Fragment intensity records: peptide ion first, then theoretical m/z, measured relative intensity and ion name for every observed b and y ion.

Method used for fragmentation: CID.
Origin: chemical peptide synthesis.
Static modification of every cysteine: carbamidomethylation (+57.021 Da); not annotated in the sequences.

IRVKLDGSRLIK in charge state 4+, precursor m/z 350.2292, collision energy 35
147.113 -- 12.8 "y1"
185.134 -- 2.3 "b3++"
242.494 -- 1.2 "b6+++"
249.182 -- 7.0 "b4++"
260.197 -- 3.5 "y2"
263.492 -- 1.2 "y7+++"
265.195 -- 2.3 "y4++"
270.192 -- 15.1 "b2"
301.187 -- 25.6 "y8+++"
305.724 -- 45.3 "b5++"
308.711 -- 2.3 "y5++"
337.221 -- 81.4 "y6++"
342.545 -- 31.4 "b9+++"
343.885 -- 1.2 "y9+++"
363.237 -- 19.8 "b6++"
369.261 -- 11.6 "b3"
373.281 -- 2.3 "y3"
376.908 -- 5.8 "y10+++"
380.240 -- 45.3 "b10+++"
394.735 -- 100.0 "y7++"
417.935 -- 37.2 "b11+++"
428.942 -- 17.4 "y11+++"
435.264 -- 1.2 "b8++"
451.277 -- 37.2 "y8++"
497.356 -- 40.7 "b4"
513.314 -- 5.8 "b9++"
515.324 -- 3.5 "y9++"
529.382 -- 7.0 "y4"
569.856 -- 22.1 "b10++"
610.440 -- 1.2 "b5"
642.909 -- 3.5 "y11++"
673.436 -- 3.5 "y6"

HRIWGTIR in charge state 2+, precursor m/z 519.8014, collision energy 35
175.119 -- 33.0 "y1"
288.203 -- 5.0 "y2"
294.167 -- 28.0 "b2"
373.221 -- 6.0 "y6++"
376.204 -- 8.0 "b6++"
389.251 -- 5.0 "y3"
407.251 -- 7.0 "b3"
432.746 -- 11.0 "b7++"
446.272 -- 15.0 "y4"
451.272 -- 26.0 "y7++"
593.331 -- 10.0 "b4"
632.352 -- 33.0 "y5"
650.352 -- 5.0 "b5"
745.436 -- 100.0 "y6"
751.400 -- 15.0 "b6"
864.484 -- 46.0 "b7"

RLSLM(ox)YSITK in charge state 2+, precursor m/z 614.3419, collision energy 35
248.160 -- 37.5 "y2"
541.289 -- 37.5 "b9++"
780.407 -- 12.5 "b6"
867.439 -- 25.0 "b7"
980.523 -- 100.0 "b8"
1081.571 -- 62.5 "b9"

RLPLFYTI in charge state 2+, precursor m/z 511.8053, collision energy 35
233.150 -- 22.0 "y2"
270.192 -- 35.0 "b2"
367.245 -- 11.0 "b3"
396.213 -- 29.0 "y3"
446.258 -- 100.0 "b7++"
480.329 -- 13.0 "b4"
543.281 -- 6.0 "y4"
627.398 -- 28.0 "b5"
753.418 -- 7.0 "y6"
790.461 -- 46.0 "b6"
891.509 -- 29.0 "b7"